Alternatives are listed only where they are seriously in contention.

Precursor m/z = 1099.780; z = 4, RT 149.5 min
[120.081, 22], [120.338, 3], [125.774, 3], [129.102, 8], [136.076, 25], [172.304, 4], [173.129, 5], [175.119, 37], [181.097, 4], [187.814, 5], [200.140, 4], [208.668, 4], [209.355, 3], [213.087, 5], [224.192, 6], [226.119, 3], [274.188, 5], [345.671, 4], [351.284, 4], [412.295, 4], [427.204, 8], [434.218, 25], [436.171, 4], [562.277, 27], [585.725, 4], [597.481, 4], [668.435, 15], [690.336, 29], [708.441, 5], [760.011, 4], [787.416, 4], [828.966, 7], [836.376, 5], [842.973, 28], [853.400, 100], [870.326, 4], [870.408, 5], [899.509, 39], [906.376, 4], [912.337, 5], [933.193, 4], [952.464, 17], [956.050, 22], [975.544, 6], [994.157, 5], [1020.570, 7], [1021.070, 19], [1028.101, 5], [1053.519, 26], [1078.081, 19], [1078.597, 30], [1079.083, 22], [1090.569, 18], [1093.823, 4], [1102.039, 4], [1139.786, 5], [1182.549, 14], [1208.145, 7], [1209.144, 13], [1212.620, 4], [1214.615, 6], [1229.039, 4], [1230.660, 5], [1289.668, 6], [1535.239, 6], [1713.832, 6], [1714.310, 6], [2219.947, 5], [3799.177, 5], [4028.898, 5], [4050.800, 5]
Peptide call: AKIELLGSYDPQKQLIIEDPYYGN[+0.9840]DSDFETVYQQC[+57.0215]VR (medium) or AKIELLGSYDPQKQLIIEDPYYGNDSDFETVYQQC[+57.0215]VR with an M+1 precursor (very low)
Taxon: Homo sapiens
Ions assigned for the first candidate:
| m/z | ion |
|---|---|
| 120.08 | immonium F |
| 136.08 | immonium Y |
| 175.12 | y1 |
| 200.14 | b2 |
| 213.09 | internal DP |
| 226.12 | internal PQ |
| 274.19 | y2 |
| 345.67 | y5 2+ |
| 427.20 | y6 2+ |
| 434.22 | y3 |
| 562.28 | y4 |
| 668.44 | b6 |
| 690.34 | y5 |
| 708.44 | internal PQKQLI |
| 836.38 | y6-NH3 |
| 842.97 | b15 2+ |
| 853.40 | y6 |
| 899.51 | b16 2+ |
| 952.46 | y7 |
| 956.05 | b17 2+ |
| 975.54 | b9 |
| 1020.57 | b18 2+ |
| 1053.52 | y8 |
| 1078.08 | b19 2+ |
| 1090.57 | b10 |
| 1182.55 | y9 |
| 1208.15 | b21 2+ |
| 1289.67 | b22 2+ |
| 1713.83 | b30-H2O 2+ |
| 1714.31 | b30-NH3 2+ |

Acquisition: This one is from Homo sapiens. Conditions of this sample: strain: K562; material: cytoplasmic fraction; extract: total protein; method: nanoLC-MS/MS Q Exactive Plus, data-dependent. Protein cleavage by trypsin. Fragmentation used: HCD.